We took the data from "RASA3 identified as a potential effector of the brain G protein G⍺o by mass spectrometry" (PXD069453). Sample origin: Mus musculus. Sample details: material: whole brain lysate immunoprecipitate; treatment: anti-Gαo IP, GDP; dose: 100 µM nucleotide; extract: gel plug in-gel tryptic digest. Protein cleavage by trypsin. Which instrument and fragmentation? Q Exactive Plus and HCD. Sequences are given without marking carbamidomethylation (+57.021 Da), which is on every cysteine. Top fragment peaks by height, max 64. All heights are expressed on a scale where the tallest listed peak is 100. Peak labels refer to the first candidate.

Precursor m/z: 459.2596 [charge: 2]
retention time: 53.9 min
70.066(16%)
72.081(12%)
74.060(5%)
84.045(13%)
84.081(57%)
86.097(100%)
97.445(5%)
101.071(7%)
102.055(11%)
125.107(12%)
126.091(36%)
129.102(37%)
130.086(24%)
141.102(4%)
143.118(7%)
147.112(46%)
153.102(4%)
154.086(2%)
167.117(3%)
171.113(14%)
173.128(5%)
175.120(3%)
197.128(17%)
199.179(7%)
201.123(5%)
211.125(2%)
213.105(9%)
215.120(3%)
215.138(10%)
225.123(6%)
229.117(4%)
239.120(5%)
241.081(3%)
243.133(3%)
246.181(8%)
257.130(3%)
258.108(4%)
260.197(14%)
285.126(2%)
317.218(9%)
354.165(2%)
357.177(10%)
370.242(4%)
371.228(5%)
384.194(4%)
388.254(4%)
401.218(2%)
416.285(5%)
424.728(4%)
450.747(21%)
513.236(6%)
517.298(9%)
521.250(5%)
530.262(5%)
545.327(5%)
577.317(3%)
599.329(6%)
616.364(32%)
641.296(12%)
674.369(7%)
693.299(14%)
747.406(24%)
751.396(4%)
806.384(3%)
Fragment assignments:
86.097,immonium L/I
84.081,immonium K-NH3
147.112,y1
129.102,y1-H2O
616.364,y5
747.406,y6
130.086,y1-NH3
450.747,p-NH3++
260.197,y2
171.113,b1
84.045,immonium E-H2O
641.296,b5-NH3
72.081,immonium V
102.055,immonium E
357.177,VEQ internal
517.298,y4
101.071,immonium Q
143.118,a1
513.236,b4-NH3
201.123,VE-CO internal
530.262,b4
371.228,y3-NH3
388.254,y3
258.108,EQ internal
370.242,y3-H2O
384.194,b3-NH3
229.117,VE internal
401.218,b3
285.126,b2-NH3
Proposed peptide: (ac)-KMVEQLK - 0.90
Modifications: acetylation on the N-terminus; Elemental formula: C40H72N10O12S; Theoretical neutral mass: 916.5052 Da; Mass error: -0.6 ppm; Explained intensity: 68%; Backbone bonds with an ion: 6 of 6; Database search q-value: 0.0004; Measured neutral mass: 916.505 Da